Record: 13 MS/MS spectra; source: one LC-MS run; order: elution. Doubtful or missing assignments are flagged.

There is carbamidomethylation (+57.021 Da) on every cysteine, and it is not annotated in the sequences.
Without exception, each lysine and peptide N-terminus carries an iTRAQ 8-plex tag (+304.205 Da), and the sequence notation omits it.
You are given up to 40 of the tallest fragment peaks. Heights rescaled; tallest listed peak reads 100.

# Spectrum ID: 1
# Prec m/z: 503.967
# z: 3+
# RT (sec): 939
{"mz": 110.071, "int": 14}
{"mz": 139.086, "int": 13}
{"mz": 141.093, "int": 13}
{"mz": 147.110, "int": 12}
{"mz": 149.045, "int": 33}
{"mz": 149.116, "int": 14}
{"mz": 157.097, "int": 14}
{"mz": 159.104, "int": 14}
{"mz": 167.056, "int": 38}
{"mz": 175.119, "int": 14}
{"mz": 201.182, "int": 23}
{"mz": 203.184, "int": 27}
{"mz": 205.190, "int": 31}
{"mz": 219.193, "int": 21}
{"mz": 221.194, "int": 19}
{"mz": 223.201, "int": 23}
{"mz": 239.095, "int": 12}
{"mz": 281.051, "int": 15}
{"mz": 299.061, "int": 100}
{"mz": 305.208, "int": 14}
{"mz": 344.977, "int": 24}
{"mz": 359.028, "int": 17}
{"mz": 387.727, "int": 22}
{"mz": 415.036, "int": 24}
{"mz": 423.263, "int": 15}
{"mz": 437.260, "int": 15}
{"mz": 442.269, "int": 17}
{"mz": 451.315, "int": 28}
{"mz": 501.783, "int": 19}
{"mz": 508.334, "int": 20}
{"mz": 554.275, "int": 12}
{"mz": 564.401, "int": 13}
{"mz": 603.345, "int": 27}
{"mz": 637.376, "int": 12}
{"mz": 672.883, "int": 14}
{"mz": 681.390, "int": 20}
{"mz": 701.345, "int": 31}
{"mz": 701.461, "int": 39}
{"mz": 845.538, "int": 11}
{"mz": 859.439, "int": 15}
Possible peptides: {"RAQNVEGK": 0.90}
Marked peaks:
451.315 y1
508.334 y2
637.376 y3
387.727 b4^2
437.260 b5^2
501.783 b6^2
305.208 tag ion

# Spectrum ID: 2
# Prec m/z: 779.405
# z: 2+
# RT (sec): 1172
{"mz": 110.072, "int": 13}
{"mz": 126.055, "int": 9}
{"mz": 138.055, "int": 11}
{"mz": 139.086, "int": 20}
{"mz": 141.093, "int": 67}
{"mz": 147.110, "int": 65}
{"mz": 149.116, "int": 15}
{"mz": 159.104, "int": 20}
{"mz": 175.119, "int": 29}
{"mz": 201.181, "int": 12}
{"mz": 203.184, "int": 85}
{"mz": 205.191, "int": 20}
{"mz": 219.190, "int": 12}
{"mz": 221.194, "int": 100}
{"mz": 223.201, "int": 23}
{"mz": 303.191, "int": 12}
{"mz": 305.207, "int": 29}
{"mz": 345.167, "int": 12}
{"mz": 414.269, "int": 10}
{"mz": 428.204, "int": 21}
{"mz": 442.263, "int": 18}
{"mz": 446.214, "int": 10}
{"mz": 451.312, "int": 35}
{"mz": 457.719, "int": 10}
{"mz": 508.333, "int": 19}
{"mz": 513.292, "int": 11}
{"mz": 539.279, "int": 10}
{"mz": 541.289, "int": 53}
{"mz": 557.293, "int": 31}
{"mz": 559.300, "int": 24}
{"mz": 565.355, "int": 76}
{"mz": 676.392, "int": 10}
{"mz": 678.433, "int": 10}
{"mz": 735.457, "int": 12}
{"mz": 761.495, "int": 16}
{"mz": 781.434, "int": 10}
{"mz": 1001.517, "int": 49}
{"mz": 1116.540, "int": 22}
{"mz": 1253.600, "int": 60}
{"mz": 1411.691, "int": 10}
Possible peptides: {"HDGYHVIQER": 0.99}
Marked peaks:
175.119 y1
781.434 y6
1001.517 y8
1116.540 y9
442.263 b1
557.293 b2
457.719 b5^2
539.279 b2-H2O
414.269 a1
110.072 immonium H

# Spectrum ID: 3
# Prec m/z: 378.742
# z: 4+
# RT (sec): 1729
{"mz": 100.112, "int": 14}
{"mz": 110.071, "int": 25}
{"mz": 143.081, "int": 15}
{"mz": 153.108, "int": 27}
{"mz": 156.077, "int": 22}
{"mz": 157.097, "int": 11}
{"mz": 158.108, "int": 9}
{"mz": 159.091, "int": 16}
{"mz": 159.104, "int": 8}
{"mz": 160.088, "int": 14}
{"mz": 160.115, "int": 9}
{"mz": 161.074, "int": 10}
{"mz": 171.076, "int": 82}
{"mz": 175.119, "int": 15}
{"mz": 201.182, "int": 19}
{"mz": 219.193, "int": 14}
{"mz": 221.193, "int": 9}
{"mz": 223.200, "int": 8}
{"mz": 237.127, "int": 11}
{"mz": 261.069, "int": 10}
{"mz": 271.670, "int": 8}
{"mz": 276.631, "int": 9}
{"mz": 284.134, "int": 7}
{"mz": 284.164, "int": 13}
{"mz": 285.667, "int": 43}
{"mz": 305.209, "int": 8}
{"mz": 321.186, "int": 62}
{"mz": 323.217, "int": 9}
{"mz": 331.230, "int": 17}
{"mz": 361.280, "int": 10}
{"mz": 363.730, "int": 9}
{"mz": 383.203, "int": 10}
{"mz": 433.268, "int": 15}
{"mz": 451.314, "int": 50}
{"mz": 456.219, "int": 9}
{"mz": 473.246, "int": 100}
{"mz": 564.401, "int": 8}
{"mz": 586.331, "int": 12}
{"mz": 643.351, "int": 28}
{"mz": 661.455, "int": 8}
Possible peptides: {"GAHALPPLK": 0.99}
Marked peaks:
451.314 y1
564.401 y2
661.455 y3
331.230 y3^2
433.268 b2
285.667 b3^2
321.186 b4^2
110.071 immonium H
305.209 tag ion

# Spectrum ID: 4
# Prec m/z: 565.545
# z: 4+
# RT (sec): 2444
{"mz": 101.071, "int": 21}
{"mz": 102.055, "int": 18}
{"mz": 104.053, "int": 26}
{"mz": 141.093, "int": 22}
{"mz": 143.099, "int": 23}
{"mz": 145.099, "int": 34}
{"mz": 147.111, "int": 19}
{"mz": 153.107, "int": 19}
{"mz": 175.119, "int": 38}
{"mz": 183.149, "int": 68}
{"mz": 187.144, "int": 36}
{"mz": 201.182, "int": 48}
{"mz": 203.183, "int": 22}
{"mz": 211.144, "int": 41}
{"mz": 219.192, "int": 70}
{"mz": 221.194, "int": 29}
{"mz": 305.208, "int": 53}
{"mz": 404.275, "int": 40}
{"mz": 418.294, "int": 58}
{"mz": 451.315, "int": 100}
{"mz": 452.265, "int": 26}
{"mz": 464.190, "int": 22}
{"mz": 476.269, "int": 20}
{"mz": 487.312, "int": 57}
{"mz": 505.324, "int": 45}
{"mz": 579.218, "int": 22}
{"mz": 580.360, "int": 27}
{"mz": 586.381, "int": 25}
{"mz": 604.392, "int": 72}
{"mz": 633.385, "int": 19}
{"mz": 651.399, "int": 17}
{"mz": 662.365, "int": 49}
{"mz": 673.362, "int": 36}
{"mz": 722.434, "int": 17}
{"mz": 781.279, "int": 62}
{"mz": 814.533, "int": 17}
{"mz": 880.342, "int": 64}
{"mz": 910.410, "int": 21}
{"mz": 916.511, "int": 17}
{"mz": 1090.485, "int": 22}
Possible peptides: {"IEDMSQQAQMAAAEK": 0.90}
Marked peaks:
451.315 y1
580.360 y2
651.399 y3
722.434 y4
418.294 b1
662.365 b3
633.385 y3-H2O
101.071 immonium Q
102.055 immonium E
104.053 immonium M

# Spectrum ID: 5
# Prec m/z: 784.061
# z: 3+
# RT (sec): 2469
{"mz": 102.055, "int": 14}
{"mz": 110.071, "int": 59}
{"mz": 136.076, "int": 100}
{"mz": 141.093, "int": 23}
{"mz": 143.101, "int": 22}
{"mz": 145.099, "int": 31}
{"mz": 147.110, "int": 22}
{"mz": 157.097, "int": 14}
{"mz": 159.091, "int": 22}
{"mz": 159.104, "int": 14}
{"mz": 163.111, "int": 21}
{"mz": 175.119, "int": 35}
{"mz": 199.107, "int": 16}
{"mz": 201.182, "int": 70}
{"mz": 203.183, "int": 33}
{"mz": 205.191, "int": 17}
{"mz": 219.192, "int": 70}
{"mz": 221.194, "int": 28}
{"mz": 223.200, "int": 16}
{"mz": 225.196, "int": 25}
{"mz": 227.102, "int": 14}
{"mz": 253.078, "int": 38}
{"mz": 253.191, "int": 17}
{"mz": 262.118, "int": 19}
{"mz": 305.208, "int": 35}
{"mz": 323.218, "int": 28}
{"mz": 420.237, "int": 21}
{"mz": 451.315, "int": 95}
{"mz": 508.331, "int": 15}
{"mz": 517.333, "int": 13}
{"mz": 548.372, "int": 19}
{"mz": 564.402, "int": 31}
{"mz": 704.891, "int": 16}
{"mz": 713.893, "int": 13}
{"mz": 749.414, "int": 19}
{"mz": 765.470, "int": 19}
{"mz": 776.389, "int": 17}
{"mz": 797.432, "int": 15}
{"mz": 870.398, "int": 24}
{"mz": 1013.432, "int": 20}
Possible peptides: {"DYGEDEPSGM[+15.9949]ALLQLHVR": 0.60, "other": 0.40}
Marked peaks:
175.119 y1
765.470 y6
420.237 b1
1013.432 b6
102.055 immonium E
110.071 immonium H
136.076 immonium Y

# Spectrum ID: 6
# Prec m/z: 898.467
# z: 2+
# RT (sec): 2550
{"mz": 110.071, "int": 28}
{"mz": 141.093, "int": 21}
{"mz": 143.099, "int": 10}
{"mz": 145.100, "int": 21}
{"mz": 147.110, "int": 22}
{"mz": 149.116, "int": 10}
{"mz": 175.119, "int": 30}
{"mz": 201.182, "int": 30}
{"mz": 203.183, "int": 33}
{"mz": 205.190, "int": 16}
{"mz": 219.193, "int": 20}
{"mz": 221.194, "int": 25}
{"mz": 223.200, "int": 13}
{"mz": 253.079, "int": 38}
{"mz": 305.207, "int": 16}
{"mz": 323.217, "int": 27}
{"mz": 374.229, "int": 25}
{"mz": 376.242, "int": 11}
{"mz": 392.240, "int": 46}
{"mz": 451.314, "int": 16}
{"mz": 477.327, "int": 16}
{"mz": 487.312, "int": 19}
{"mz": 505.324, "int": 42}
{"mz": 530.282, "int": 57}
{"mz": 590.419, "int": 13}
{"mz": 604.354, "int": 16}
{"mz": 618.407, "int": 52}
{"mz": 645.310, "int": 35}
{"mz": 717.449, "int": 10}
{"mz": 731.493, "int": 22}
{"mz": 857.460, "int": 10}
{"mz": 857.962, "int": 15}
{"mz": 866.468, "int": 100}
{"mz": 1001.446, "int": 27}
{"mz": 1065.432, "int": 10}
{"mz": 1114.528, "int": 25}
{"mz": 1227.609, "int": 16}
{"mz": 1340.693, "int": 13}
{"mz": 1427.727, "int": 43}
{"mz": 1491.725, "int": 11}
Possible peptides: {"SLIISAM[+15.9949]DDFHAR": 0.99}
Marked peaks:
175.119 y1
530.282 y4
645.310 y5
1065.432 y9
392.240 b1
505.324 b2
618.407 b3
731.493 b4
1227.609 y11-CH4SO
1340.693 y12-CH4SO
487.312 b2-H2O
477.327 a2
590.419 a3
866.468 precursor-CH4SO^2
110.071 immonium H

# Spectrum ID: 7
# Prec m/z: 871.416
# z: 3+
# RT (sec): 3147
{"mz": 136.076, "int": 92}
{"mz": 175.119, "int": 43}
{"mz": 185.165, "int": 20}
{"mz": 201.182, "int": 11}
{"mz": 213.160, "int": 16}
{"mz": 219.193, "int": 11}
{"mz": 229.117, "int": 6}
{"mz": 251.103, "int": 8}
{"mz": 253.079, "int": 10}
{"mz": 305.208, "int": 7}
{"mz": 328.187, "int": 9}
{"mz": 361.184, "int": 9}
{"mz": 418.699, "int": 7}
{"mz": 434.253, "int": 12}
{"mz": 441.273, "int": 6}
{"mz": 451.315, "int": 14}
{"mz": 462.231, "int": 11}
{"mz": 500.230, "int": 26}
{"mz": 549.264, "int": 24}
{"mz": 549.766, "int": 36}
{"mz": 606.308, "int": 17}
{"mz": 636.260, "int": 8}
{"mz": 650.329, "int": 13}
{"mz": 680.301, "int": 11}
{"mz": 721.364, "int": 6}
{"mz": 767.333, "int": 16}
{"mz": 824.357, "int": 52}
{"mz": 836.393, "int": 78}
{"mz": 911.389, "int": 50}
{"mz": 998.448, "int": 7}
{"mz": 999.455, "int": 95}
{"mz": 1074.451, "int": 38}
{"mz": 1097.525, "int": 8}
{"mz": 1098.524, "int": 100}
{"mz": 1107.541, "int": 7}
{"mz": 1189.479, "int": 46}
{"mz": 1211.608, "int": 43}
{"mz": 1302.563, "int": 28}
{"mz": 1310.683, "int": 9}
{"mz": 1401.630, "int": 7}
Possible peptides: {"ETDADYVLVLDYSGSMSTADR": 0.99}
Marked peaks:
175.119 y1
361.184 y3
462.231 y4
549.264 y5
680.301 y6
767.333 y7
824.357 y8
911.389 y9
1074.451 y10
1189.479 y11
1302.563 y12
1401.630 y13
434.253 b1
650.329 b3
721.364 b4
836.393 b5
999.455 b6
1098.524 b7
1211.608 b8
1310.683 b9
185.165 internal VL-CO
213.160 internal VL
229.117 internal LD
251.103 internal YS
328.187 internal VLD
441.273 internal LVLD
136.076 immonium Y

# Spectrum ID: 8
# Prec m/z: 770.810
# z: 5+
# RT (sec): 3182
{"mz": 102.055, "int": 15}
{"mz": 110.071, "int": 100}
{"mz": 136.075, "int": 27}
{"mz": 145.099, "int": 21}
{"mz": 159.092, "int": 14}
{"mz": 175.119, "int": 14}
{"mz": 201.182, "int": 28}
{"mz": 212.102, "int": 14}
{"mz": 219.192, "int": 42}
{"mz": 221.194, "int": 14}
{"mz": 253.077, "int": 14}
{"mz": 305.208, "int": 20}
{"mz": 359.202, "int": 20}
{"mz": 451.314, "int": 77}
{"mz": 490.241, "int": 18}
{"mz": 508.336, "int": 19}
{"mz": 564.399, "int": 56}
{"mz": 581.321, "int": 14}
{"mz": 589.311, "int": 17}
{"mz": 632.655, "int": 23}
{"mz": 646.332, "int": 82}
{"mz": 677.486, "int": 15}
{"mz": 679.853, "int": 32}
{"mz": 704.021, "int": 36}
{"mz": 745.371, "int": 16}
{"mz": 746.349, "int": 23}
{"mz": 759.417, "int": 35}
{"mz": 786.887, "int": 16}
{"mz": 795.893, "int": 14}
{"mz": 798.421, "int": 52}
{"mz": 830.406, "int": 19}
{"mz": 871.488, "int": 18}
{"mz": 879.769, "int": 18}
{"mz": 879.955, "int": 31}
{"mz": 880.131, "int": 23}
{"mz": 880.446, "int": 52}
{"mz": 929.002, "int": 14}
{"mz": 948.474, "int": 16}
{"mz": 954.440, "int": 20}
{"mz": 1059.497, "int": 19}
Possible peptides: {"FEPIRDYLQEYHVNLGQNDITADHIIK": 0.90}
Marked peaks:
451.314 y1
564.399 y2
677.486 y3
871.488 y13^2
581.321 b2
798.421 b10^2
879.955 b11^2
948.474 b12^2
632.655 b12^3
102.055 immonium E
110.071 immonium H
136.075 immonium Y

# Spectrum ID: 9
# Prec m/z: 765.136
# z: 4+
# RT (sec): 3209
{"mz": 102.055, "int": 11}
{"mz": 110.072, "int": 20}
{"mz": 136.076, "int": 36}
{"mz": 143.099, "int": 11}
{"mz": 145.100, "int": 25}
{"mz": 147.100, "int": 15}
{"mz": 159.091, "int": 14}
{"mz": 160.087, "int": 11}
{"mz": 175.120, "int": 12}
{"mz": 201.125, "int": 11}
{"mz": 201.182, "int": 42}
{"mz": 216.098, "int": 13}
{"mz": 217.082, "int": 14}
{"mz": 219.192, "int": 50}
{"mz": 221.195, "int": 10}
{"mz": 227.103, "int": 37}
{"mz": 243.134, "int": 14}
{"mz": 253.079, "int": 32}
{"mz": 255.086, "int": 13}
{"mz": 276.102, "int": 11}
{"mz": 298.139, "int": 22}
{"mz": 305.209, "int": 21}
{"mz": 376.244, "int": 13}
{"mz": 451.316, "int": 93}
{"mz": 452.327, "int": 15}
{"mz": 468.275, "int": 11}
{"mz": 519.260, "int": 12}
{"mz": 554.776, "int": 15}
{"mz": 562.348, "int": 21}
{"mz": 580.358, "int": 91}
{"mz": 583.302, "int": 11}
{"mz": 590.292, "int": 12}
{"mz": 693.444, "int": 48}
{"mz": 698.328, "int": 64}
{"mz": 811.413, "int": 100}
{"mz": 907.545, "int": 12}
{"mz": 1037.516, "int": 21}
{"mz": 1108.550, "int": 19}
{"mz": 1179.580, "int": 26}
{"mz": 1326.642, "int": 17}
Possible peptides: {"YDDLPEAAFYM[+15.9949]QGSIEDVIEK": 0.99}
Marked peaks:
451.316 y1
580.358 y2
693.444 y3
907.545 y5
468.275 b1
583.302 b2
698.328 b3
811.413 b4
1037.516 b6
1108.550 b7
1179.580 b8
1326.642 b9
562.348 y2-H2O
201.125 internal SI
227.103 internal PE
243.134 internal IE
276.102 internal M[+15.9949]Q
298.139 internal PEA
102.055 immonium E
136.076 immonium Y

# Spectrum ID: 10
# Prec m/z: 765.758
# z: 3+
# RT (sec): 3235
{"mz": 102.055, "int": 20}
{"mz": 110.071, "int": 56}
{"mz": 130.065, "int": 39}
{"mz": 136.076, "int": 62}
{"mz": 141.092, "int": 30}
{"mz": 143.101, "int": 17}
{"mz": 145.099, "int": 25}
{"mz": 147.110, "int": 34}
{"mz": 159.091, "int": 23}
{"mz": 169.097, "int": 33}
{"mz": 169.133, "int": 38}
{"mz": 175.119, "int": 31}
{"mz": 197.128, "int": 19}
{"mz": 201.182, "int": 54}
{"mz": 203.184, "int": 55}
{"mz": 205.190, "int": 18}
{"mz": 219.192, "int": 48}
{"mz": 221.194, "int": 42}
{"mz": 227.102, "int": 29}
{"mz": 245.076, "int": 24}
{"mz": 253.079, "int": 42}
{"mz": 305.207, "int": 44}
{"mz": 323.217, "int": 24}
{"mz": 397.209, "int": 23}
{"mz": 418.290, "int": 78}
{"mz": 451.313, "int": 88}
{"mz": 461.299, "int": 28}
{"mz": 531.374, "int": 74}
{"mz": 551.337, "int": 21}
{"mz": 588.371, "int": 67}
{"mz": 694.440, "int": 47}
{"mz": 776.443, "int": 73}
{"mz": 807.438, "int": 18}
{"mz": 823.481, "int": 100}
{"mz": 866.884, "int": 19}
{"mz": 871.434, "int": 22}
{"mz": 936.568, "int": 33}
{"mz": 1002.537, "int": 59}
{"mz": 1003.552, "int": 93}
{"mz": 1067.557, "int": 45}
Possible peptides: {"GVISDPELLPVTSM[+15.9949]TFLR": 0.90}
Marked peaks:
175.119 y1
871.434 y7
1067.557 y9
461.299 b2
776.443 b5
1002.537 b7
807.438 y7-CH4SO
1003.552 y9-CH4SO
102.055 immonium E

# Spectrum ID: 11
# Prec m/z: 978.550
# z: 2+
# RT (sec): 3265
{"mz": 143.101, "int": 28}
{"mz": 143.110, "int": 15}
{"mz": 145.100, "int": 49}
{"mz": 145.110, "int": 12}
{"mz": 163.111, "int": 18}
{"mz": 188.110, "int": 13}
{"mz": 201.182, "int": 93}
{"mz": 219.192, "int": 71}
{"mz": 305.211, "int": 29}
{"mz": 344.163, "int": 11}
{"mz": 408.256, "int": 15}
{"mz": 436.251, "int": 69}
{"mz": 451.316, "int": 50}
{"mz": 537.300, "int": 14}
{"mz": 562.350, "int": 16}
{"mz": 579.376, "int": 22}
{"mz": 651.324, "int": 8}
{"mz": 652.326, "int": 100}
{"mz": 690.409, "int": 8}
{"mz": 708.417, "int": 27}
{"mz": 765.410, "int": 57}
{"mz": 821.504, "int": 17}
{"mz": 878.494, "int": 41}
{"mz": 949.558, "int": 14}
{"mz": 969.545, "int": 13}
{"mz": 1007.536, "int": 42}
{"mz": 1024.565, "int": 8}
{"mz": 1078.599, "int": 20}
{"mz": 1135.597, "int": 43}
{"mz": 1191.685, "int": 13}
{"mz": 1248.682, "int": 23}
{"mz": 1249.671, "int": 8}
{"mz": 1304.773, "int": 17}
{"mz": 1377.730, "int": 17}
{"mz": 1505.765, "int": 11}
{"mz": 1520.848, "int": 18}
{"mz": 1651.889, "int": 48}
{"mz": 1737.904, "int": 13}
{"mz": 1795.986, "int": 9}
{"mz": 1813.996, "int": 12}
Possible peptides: {"MTDLLEQIEQK": 0.99}
Marked peaks:
451.316 y1
579.376 y2
708.417 y3
821.504 y4
949.558 y5
1078.599 y6
1191.685 y7
1304.773 y8
1520.848 y10
436.251 b1
537.300 b2
652.326 b3
765.410 b4
878.494 b5
1007.536 b6
1135.597 b7
1248.682 b8
1377.730 b9
1505.765 b10
562.350 y2-NH3
690.409 y3-H2O
408.256 a1
969.545 precursor-H2O^2
305.211 tag ion

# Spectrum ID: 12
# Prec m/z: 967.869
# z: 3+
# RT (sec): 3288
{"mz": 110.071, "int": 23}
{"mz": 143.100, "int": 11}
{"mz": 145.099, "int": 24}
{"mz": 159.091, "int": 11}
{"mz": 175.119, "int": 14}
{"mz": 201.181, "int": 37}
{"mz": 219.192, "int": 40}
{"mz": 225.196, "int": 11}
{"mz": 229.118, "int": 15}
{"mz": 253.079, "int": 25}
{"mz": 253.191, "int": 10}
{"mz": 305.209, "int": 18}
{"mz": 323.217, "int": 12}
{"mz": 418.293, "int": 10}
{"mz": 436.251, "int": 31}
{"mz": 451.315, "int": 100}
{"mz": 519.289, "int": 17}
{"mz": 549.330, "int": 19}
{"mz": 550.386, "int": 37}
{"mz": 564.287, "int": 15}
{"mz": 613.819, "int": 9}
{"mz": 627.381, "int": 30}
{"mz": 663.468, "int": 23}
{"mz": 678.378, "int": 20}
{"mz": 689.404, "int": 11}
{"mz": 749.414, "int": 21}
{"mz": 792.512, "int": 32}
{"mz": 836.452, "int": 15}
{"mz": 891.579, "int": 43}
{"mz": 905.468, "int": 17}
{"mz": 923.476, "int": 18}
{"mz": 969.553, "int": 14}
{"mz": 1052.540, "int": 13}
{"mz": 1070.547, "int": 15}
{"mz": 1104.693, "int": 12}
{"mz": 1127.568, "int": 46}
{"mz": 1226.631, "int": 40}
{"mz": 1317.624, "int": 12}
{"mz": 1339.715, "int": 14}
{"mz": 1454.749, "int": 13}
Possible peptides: {"MIEASSFGVLDANSANVVELVK": 0.99}
Marked peaks:
451.315 y1
550.386 y2
663.468 y3
792.512 y4
891.579 y5
1104.693 y7
436.251 b1
549.330 b2
678.378 b3
749.414 b4
836.452 b5
923.476 b6
1070.547 b7
1127.568 b8
1226.631 b9
1339.715 b10
1454.749 b11
905.468 b6-H2O
1052.540 b7-H2O
229.118 internal LD
305.209 tag ion

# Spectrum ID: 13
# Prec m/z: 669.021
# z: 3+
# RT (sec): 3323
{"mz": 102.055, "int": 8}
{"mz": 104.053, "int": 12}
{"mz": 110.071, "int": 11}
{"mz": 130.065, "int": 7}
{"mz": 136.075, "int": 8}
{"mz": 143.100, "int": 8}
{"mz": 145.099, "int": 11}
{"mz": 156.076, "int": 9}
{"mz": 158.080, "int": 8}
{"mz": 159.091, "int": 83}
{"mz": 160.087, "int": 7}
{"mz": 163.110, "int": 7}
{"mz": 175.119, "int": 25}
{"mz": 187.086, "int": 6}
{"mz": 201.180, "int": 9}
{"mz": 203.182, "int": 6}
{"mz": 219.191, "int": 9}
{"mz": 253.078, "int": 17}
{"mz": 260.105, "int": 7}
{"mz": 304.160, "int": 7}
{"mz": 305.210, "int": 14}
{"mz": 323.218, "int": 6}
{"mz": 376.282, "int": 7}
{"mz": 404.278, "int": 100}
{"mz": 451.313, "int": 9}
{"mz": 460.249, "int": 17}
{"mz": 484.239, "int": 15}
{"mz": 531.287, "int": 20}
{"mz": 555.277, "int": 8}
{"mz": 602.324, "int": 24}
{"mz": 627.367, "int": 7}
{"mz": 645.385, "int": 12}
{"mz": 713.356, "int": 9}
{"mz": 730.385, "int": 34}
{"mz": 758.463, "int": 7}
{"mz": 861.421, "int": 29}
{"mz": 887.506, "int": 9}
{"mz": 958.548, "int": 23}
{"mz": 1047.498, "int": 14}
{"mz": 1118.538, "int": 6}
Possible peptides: {"VPGSLEAWMQAAGVER": 0.99}
Marked peaks:
175.119 y1
304.160 y2
460.249 y4
531.287 y5
602.324 y6
730.385 y7
861.421 y8
1047.498 y9
1118.538 y10
404.278 b1
645.385 b4
758.463 b5
887.506 b6
958.548 b7
713.356 y7-NH3
627.367 b4-H2O
376.282 a1
260.105 internal MQ
484.239 internal PGSLE
555.277 internal PGSLEA
102.055 immonium E
104.053 immonium M
159.091 immonium W
305.210 tag ion

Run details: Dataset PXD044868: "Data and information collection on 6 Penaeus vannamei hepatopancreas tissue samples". Organism: Penaeus vannamei. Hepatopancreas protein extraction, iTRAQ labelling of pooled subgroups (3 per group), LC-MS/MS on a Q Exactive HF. Conditions of this sample: material: hepatopancreas; treatment: white spot syndrome virus infection; time: 12 h post infection. Digest: trypsin. Spectra from Q Exactive HF.